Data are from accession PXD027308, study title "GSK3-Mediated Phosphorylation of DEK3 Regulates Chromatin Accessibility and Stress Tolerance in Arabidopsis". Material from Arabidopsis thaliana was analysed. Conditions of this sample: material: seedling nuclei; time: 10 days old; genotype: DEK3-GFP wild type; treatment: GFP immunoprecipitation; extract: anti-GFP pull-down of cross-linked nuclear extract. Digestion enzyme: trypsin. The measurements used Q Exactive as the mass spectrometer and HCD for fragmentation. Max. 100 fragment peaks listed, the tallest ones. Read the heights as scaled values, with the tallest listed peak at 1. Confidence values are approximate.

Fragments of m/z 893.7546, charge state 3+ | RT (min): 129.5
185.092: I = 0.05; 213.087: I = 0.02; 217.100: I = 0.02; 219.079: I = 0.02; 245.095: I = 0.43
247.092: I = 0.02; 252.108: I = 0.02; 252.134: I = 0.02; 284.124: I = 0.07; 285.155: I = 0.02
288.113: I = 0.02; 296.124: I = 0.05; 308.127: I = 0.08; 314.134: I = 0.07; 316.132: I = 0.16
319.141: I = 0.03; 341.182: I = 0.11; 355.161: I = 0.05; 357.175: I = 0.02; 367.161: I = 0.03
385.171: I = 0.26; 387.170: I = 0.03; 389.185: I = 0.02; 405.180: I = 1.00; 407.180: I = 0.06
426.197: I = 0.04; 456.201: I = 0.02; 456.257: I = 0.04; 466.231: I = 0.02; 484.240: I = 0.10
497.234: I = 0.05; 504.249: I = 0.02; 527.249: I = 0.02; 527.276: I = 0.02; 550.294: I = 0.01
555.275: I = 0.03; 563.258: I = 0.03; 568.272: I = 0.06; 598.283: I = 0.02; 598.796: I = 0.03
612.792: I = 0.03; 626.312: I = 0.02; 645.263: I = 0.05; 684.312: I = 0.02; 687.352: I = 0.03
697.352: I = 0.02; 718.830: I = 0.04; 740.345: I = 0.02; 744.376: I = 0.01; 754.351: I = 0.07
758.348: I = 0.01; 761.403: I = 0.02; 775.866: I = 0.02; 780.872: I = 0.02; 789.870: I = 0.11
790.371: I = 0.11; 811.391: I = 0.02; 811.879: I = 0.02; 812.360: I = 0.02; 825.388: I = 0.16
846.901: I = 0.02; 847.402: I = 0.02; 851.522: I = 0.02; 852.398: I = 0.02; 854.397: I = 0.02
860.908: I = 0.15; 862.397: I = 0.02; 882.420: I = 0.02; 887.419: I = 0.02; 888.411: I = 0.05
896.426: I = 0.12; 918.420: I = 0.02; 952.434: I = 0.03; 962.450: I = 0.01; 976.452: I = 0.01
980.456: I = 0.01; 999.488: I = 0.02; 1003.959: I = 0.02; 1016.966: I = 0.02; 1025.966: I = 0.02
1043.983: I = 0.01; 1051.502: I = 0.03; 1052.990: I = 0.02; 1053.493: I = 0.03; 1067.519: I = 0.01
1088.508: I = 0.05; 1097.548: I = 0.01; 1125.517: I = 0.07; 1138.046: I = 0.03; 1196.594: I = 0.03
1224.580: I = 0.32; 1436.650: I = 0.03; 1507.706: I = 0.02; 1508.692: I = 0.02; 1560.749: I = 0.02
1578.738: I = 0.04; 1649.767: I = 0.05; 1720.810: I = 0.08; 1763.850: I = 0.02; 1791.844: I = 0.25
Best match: AVEIHHGW[Dioxidation]YVPDAAAAAPSEAVPM[Oxidation]AA
Conf.: very likely
Modified residues: dioxidation on W8 and oxidation on M24
Mass error: -0.6 ppm
Matched intensity: 81%
Observed mass: 2678.242 Da
Matched peaks: y4 (405.180), internal-PM[Oxidation] (245.095), b10 (1224.580), internal-APSE (385.171), b17 (1791.844), internal-PM[Oxidation]A (316.132), b15^2 (825.388), b16^2 (860.908), b17^2 (896.426), b14^2 M+1 (790.371), y4-64 (341.182), b14^2 (789.870), internal-PSEAV (484.240), b16 (1720.810), y3 (308.127), internal-PSE (314.134), b13^2 (754.351), internal-PDA (284.124), b9 (1125.517), internal-PDAA (355.161), b21^2 (1088.508), internal-PSE-18 (296.124), y9 (888.411), b15 (1649.767), internal-PDAAAA (497.234), internal-PS (185.092), b14 (1578.738), internal-PDAAA (426.197), b12^2 (718.830), b20^2 M+1 (1053.493), y4-18 (387.170), b10^2 (612.792), b9^2 (563.258), b12 (1436.650), b6 (687.352), b22^2 (1138.046), y5 (504.249), b20^2 (1052.990), b14-18^2 (780.872), internal-PD (213.087), internal-PM[Oxidation]-28 (217.100), b13 (1507.706), internal-M[Oxidation]A (219.079), a17 (1763.850), b17-18^2 (887.419), internal-AAAA (285.155), b8 (962.450), b5 (550.294), b7 (744.376), b20-18^2 (1043.983)